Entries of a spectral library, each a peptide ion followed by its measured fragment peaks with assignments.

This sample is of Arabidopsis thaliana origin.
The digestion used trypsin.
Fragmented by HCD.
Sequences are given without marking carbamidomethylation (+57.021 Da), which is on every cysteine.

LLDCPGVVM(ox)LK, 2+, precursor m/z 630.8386
120.080 12
129.102 7 y1-H2O
130.086 4 y1-NH3
133.043 12 immonium C(cam)
133.061 13
136.075 3
147.113 7 y1
155.081 3
159.077 3
175.119 3
178.228 100
189.086 4
199.180 60 a2
201.124 3
207.113 4
226.119 5
226.155 4
227.175 24 b2
229.117 3
233.132 3
235.108 4
244.165 4
247.111 3
248.070 6
254.150 9 int PGV
259.039 4
260.197 4 y2
276.065 9
325.223 2
342.202 18 b3
343.235 7 y3-CH4SO
348.230 3
353.219 9 int PGVV
359.229 6
380.226 8 y7²⁺
386.185 3
389.149 7 int LDC
407.233 22 y3
414.181 3 int CPGV
430.141 3 int DCPG
436.257 8
442.303 12 y4-CH4SO
460.244 5 y8²⁺
485.248 3
500.254 8 int PGVVM(ox)
506.301 16 y4
529.211 5
541.370 3 y5-CH4SO
549.343 5
585.353 3
598.391 9 y6-CH4SO
613.336 7 int PGVVM(ox)L
614.347 10
662.390 13 y6
695.445 51 y7-CH4SO
727.434 4
759.442 58 y7
814.470 3
855.476 11 y8-CH4SO
919.473 9 y8
970.503 24 y9-CH4SO
1034.498 16 y9
1083.603 4
1147.582 3 y10
Estimated probability: 0.99

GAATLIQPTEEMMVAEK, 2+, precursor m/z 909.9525
173.093 4
175.119 4
178.221 100
178.241 13
199.180 11
200.103 7 b3
215.138 4
226.119 6
227.175 3
242.149 4
268.165 7
283.141 14 b4-H2O
288.203 4
301.152 8 b4
325.187 7
328.150 3 int PTE
342.216 3
343.197 3
347.192 6 y3
351.202 7
355.234 4 int LIQ
370.211 3
386.242 5 a5
394.177 4
396.225 19 b5-H2O
405.367 3
406.206 3
414.235 10 b5
438.275 3
446.261 6 y4
454.039 3
456.289 3
457.192 5 int PTEE
507.269 3
509.307 3 b6-H2O
524.279 3
527.321 3 b6
568.226 12
577.302 5 y5
588.235 10 int PTEEM
643.278 4
699.271 11
708.340 5 y6
719.273 11 int PTEEMM
818.348 5
837.392 3 y7
877.973 5
946.418 3
949.851 3
1018.436 4
1067.478 5 y9
1073.559 4
1097.370 3
1146.510 5 y10-H2O
1148.511 3
1164.526 33 y10
1274.578 5 y11-H2O
1275.563 16 y11-NH3
1292.605 5
1374.683 3
1405.670 6 y12
1407.648 3
1467.734 5
1618.953 3
Estimated probability: 0.99

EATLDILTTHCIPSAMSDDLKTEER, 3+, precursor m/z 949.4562
164.294 4
173.092 9 a2
175.119 7 y1
178.218 100
178.238 45
183.075 5 b2-H2O
187.144 6
199.180 6
201.087 9 b2
238.117 4 int PSA-H2O
256.129 4 int PSA
284.124 12 b3-H2O
298.101 4
302.134 11 b3
304.162 7 y2
330.165 10 int TLD
369.213 5 int IPSA
411.180 5 int HCI
500.192 5 int TTHC
512.235 11 b5-H2O
514.299 6
516.295 11
522.264 5
530.247 6 b5
534.251 8 y4
585.270 5
613.276 8
625.320 5 b6-H2O
662.348 10 y5
698.367 5
726.362 11
739.846 16 y13²⁺
775.431 13 y6
839.454 5 b8-H2O
841.389 8
890.456 15 y7
944.926 5 y16²⁺
954.462 6
958.498 8 b9
1005.488 11 y8
1010.395 5
1045.977 5 y18²⁺
1092.516 21 y9
1094.496 7
1102.523 7 y19²⁺
1159.039 5
1159.564 8
1168.612 4
1216.570 6 y21²⁺
1223.550 13 y10
1237.547 4
1255.600 8 b11
1256.578 5
1273.138 5
1273.606 5
1294.596 10 y11
1381.630 9 y12
1383.624 5
1460.656 6 y13-H2O
1461.674 9 y13-NH3
1478.676 75 y13
1591.763 9 y14
1751.785 11 y15
1752.765 5
Estimated probability: 0.99

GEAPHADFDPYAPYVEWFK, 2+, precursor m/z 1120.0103
159.091 8 immonium W
171.804 2
178.219 100
178.239 33
207.124 6
207.215 2
233.129 4
233.988 2
235.119 8
261.123 7
294.181 10 y2
306.158 4 int APH
309.880 2
360.192 5 int PYV
400.216 3
421.185 4 int PHAD
464.226 4 a5
480.260 6 y3
489.234 6 int PYVE
492.220 6 b5
535.259 4 a6
563.251 4 b6
586.232 3
609.305 6 y4
678.286 4 b7
683.283 6 int PHADFD
684.275 4
707.816 2
708.359 3 y5
754.308 3
820.380 3
825.341 3 b8
846.333 3
922.377 4 b9-H2O
940.380 13 b9
941.371 6
943.398 4
968.489 10 y7
970.509 3
1039.520 3 y8
1200.502 3 b11
1201.499 3 b11 M+1
1271.533 16 b12
1299.645 9 y10
1686.763 3
1759.801 3
Estimated probability: 0.99

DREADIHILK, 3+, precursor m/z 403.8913
110.071 27 immonium H
112.087 2 immonium R-NH3
115.086 4
120.081 10
129.102 8 y1-H2O
130.086 8 y1-NH3
143.081 3
147.113 6 y1
157.134 29
158.092 6
166.061 2
175.119 16
178.134 1
178.212 2
178.231 11
185.129 12
187.071 2
190.098 5
199.181 2
223.156 9
231.113 2
235.108 4
237.993 1
250.898 2
251.151 8
255.109 4 b2-NH3
255.674 3 y4²⁺
258.109 2
260.197 3 y2
263.102 2
263.139 1
272.136 2 b2
287.151 2
302.099 8
305.161 11
322.188 100
346.225 5
364.235 3 int IHI
373.135 3
373.184 2 a3
373.280 1 y3
384.152 2 b3-NH3
401.179 3 b3
419.198 2 b7²⁺
420.188 3
421.175 2
437.215 17 int ADIH
444.221 2 a4
455.189 1 b4-NH3
472.216 8 b4
489.240 2
492.211 1
510.341 2 y4
515.258 5
535.215 2
552.242 7
570.223 1
587.242 36 b5
606.254 2
623.279 29
677.292 1
694.316 33
700.327 14 b6
837.383 2 b7
Estimated probability: 0.99

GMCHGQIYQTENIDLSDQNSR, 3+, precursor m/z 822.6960
175.118 5 y1
178.219 88
178.239 22
181.096 5
199.180 9
200.141 4
201.122 8 int LS
203.103 4 int TE-CO
213.087 5 int TE-H2O
227.175 6
229.117 5 int ID
231.097 5 int TE
244.093 4 int EN
258.145 5
286.140 6
345.142 7 y6-NH3²⁺
358.162 4
359.159 7 int QTE
395.145 3
449.202 4
458.165 5
487.227 4 y4-NH3
504.253 30 y4
521.062 4
560.209 6
575.266 4
580.244 7 b10-NH3²⁺
590.253 5
602.253 4 y5-NH3
617.100 5
619.278 14 y5
632.135 5
671.241 29 b6
706.312 49 y6
756.324 8 a7
766.839 7 b13²⁺
767.312 5
784.324 46 b7
795.161 4
819.396 43 y7
883.316 5
897.397 4
916.410 8 y8-H2O
917.394 7 y8-NH3
919.386 6 a8
934.422 100 y8
944.407 8
947.387 24 b8
961.400 9
962.372 5
964.426 5
1047.504 20 y9
1060.460 8
1075.446 17 b9
1144.510 7 y10-NH3
1149.494 6
1161.547 29 y10
1173.543 7
1176.478 5 b10
1290.587 7 y11
1305.548 4 b11
1374.605 5 y12-NH3
1391.648 13 y12
1419.568 6 b12
Estimated probability: 0.99